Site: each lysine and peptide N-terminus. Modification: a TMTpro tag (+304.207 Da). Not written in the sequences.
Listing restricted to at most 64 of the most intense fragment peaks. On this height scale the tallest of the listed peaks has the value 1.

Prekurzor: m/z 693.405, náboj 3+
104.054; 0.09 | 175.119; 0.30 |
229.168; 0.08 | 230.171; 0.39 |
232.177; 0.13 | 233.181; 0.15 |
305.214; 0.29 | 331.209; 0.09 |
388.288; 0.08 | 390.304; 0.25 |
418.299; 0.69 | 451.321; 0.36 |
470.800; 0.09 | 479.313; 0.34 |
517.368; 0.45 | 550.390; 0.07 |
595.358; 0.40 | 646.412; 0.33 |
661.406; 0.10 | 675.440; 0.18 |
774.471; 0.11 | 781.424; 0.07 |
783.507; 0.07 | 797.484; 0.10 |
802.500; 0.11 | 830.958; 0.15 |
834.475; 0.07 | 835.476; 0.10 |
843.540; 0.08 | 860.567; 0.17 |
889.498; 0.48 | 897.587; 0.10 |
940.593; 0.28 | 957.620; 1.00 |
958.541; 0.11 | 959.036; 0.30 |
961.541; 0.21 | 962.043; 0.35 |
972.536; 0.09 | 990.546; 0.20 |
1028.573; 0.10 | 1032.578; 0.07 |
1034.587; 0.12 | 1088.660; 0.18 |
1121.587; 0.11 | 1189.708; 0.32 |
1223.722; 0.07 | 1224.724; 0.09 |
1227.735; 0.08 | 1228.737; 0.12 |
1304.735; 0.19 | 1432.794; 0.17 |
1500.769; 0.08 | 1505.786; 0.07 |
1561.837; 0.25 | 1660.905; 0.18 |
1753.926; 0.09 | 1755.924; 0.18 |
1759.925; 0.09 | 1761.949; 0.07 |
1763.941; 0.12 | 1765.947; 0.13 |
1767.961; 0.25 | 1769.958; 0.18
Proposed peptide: IVEQDTMPPKGVR
Posterior probability: 99%
Other contenders: -
Molecular formula: C79[13C]14H158N20[15N]4O26S
Calculated monoisotopic mass: 2077.1851 Da
Intensity explained: 60%
Cleavages seen: 10 of 12
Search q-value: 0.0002
Peak identities:
| m/z | ion |
|---|---|
| 175.119 | y1+ +R |
| 331.209 | y3+ +GV |
| 860.567 | y5+ +PK |
| 957.620 | y6+ +P |
| 479.313 | y6++ |
| 1088.660 | y7+ +M |
| 1189.708 | y8+ +T |
| 595.358 | y8++ |
| 1304.735 | y9+ +D |
| 1432.794 | y10+ +Q |
| 1561.837 | y11+ +E |
| 781.424 | y11++ |
| 1660.905 | y12+ +V |
| 830.958 | y12++ |
| 418.299 | b1+ +I |
| 517.368 | b2+ +V |
| 646.412 | b3+ +E |
| 774.471 | b4+ +Q |
| 889.498 | b5+ +D |
| 990.546 | b6+ +T |
| 1121.587 | b7+ +M |
| 843.540 | y5-NH3+ |
| 940.593 | y6-NH3+ |
| 470.800 | y6-NH3++ |
| 972.536 | b6-H2O+ |
| 390.304 | a1+ |
| 783.507 | internal-PPKGV |
| 104.054 | immonium M |
| 305.214 | whole tag |

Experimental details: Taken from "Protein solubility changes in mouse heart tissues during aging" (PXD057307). The material is from Mus musculus. Tissue fractions run on short SDS gels, in-gel trypsin digestion, 18-plex TMT labeling, pooled, basic pH reverse phase fractionation, nano C18 90 min gradient, Q Exactive HF data-dependent acquisition with HCD. Sample details: material: heart tissue; fraction: 40. The peptides come from proteins digested with trypsin. Data were collected with HCD fragmentation on Q Exactive HF.